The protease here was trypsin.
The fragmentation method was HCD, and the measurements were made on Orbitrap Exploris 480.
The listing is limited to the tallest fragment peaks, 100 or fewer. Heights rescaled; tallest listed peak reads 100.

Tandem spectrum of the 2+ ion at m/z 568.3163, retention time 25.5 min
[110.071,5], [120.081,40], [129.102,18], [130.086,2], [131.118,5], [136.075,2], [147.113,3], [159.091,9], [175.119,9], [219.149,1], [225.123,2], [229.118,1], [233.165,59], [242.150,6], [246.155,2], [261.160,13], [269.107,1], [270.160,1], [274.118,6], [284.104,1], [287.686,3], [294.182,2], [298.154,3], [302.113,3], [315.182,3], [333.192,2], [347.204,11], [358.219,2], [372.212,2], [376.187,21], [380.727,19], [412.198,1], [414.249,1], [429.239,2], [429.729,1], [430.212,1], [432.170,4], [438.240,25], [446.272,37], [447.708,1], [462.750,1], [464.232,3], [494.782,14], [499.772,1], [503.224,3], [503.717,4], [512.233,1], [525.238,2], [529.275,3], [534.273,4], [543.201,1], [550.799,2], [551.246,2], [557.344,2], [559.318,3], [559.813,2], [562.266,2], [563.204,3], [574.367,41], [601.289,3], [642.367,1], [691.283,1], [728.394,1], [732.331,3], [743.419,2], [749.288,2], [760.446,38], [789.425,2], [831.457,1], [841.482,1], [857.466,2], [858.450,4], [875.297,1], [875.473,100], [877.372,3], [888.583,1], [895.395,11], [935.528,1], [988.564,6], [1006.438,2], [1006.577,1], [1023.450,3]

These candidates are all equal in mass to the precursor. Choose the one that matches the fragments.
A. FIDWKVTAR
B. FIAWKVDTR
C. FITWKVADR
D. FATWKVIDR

The answer is A. Matches (b and y ions) = 16 for A, 6 for B, 6 for C and 3 for D.

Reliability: almost certain
Labelled peaks:
| m/z | ion |
|---|---|
| 175.119 | y1 +R |
| 246.155 | y2 +A |
| 347.204 | y3 +T |
| 446.272 | y4 +V |
| 574.367 | y5 +K |
| 287.686 | y5 2+ |
| 760.446 | y6 +W |
| 380.727 | y6 2+ |
| 875.473 | y7 +D |
| 438.240 | y7 2+ |
| 988.564 | y8 +I |
| 494.782 | y8 2+ |
| 261.160 | b2 +FI |
| 376.187 | b3 +D |
| 562.266 | b4 +W |
| 789.425 | b6 +KV |
| 557.344 | y5-NH3 |
| 743.419 | y6-NH3 |
| 372.212 | y6-NH3 2+ |
| 857.466 | y7-H2O |
| 858.450 | y7-NH3 |
| 429.729 | y7-NH3 2+ |
| 233.165 | a2 |
| 534.273 | a4 |
| 229.118 | internal ID |
| 274.118 | internal DW-CO |
| 302.113 | internal DW |
| 315.182 | internal WK |
| 414.249 | internal WKV |
| 529.275 | internal DWKV |
| 120.081 | imm(F) |
| 159.091 | imm(W) |
Probably mixed in: IQYMHMWK, 2+, precursor 568.77. Ions: y1 147.113, b2 242.150, y2 333.192, y3 464.232, y4 601.289, y5 732.331, y6 895.395, y7 1023.450